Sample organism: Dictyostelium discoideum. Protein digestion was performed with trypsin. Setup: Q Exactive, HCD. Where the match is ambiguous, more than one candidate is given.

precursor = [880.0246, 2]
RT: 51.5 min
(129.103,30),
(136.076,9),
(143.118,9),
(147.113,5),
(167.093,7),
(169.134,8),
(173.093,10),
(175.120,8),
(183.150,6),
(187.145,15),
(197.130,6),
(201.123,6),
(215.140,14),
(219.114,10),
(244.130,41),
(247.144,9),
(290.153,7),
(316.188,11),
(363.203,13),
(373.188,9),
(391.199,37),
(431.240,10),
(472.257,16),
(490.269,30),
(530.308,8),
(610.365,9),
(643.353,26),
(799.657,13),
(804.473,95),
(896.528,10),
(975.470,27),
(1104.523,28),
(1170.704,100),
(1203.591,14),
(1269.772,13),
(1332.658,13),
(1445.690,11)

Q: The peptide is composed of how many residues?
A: Residues: 17.

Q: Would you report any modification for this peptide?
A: No reportable modification.

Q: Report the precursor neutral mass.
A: The calculation (m/z − 1.00728) × 2 returns 1758.035 Da.

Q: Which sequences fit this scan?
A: TAAFVVPVGLPPHVVQK [near certain, 99%]

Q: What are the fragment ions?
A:
y11: 1170.70
y7: 804.47
b3: 244.13
b4: 391.20
y1-H2O: 129.10
b5: 490.27
b5-H2O: 472.26
y12: 1269.77
a4: 363.20
b2: 173.09
internal PPHV: 431.24
internal AF: 219.11
y5: 610.37
internal FV: 247.14
b4-H2O: 373.19
internal VP-CO: 169.13
internal PPHVV: 530.31
internal AAF: 290.15
internal VP: 197.13
y1: 147.11

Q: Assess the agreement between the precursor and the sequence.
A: From the calculated m/z, 880.0169, an error of +8.8 ppm follows.

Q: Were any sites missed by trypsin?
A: It has none.

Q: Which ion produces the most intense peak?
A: The peak at m/z 1170.704 is y11: the last 11 residues (PVGLPPHVVQK), charge 1+.